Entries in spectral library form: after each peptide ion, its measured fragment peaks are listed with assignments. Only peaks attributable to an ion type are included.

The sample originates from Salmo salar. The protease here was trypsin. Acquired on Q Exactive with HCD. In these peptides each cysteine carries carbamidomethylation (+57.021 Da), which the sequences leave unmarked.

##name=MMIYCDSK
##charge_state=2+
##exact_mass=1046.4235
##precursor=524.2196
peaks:
129.10|100 y(1)-H2O+
235.09|97 a(2)+
104.05|81 M immonium
136.08|71 Y immonium
672.27|67 y(5)+
785.35|62 y(6)+
263.09|56 b(2)+
234.14|51 y(2)+
509.20|48 y(4)+
147.11|45 y(1)+
130.09|37 y(1)-NH3+
133.04|34 C(cam) immonium
349.17|25 y(3)+
249.16|22 internal-IY-CO
916.39|20 y(7)+
324.10|20 internal-YC
277.16|16 internal-IY
439.13|14 internal-YCD
276.06|14 internal-CD
$$$$
ID confidence: almost certain

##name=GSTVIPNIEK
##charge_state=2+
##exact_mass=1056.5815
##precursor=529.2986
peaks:
600.33|100 y(5)+
713.42|47 y(6)+
228.10|43 b(3)-H2O+
212.10|30 internal-PN
183.11|28 internal-TV-H2O
173.13|25 internal-TV-CO
325.19|24 internal-IPN
129.10|22 y(1)-H2O+
327.17|19 b(4)-H2O+
454.23|16 internal-PNIE
147.11|15 y(1)+
201.12|14 internal-TV
130.09|13 y(1)-NH3+
812.49|11 y(7)+
246.11|9 b(3)+
345.18|9 b(4)+
389.24|9 y(3)+
258.14|8 y(2)-H2O+
276.15|8 y(2)+
503.28|6 y(4)+
145.06|5 b(2)+
$$$$
ID confidence: almost certain

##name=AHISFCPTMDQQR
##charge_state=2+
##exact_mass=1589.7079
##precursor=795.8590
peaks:
209.10|100 b(2)+
322.19|29 b(3)+
875.40|18 y(7)+
1269.54|17 y(10)+
181.11|14 a(2)+
431.23|12 y(3)+
110.07|11 H immonium
1382.62|11 y(11)+
1035.43|9 y(8)+
1182.50|6 y(9)+
175.12|5 y(1)+
409.22|5 b(4)+
251.15|4 internal-HI
223.16|4 internal-HI-CO
716.32|3 b(6)+
304.18|3 b(3)-H2O+
391.21|3 b(4)-H2O+
120.08|3 F immonium
760.34|3 y(12)++
538.28|3 b(5)-H2O+
546.26|2 y(4)+
778.35|2 y(6)+
133.04|1 C(cam) immonium
556.29|1 b(5)+
528.29|1 a(5)+
303.18|1 y(2)+
414.21|1 y(3)-NH3+
$$$$
ID confidence: almost certain

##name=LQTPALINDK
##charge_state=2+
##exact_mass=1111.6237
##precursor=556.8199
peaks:
242.15|100 b(2)+
770.44|78 y(7)+
871.49|47 y(8)+
376.18|43 y(3)+
225.12|43 b(2)-NH3+
282.18|32 internal-PAL
489.27|32 y(4)+
602.35|27 y(5)+
343.20|22 b(3)+
673.39|20 y(6)+
169.10|19 internal-PA
262.14|18 y(2)+
427.24|18 y(8)-H2O++
385.72|17 y(7)++
147.11|13 y(1)+
383.23|13 internal-TPAL
130.09|12 y(1)-NH3+
129.10|11 y(1)-H2O+
326.17|9 b(3)-NH3+
359.16|9 y(3)-NH3+
212.10|8 internal-QT-H2O
230.11|8 internal-QT
395.27|7 internal-PALI
214.15|6 a(2)+
509.31|6 internal-PALIN
$$$$
ID confidence: almost certain

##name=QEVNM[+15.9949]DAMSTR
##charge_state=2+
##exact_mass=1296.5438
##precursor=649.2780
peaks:
640.27|100 precursor-H2O++
565.28|90 y(5)+
240.10|81 b(2)-H2O+
363.20|70 y(3)+
680.30|63 y(6)+
494.24|63 y(4)+
175.12|55 y(1)+
976.44|54 y(9)-CH4SO+
230.11|53 a(2)+
258.11|46 b(2)+
941.37|39 y(8)+
763.34|36 y(7)-CH4SO+
339.17|31 b(3)-H2O+
827.33|30 y(7)+
214.12|27 internal-VN
276.17|22 y(2)+
357.18|22 b(3)+
241.08|20 b(2)-NH3+
101.07|17 a(1)+
340.15|15 b(3)-NH3+
453.21|13 b(4)-H2O+
715.26|13 b(6)-H2O+
601.22|13 b(5)-NH3+
1040.43|12 y(9)+
$$$$
ID confidence: almost certain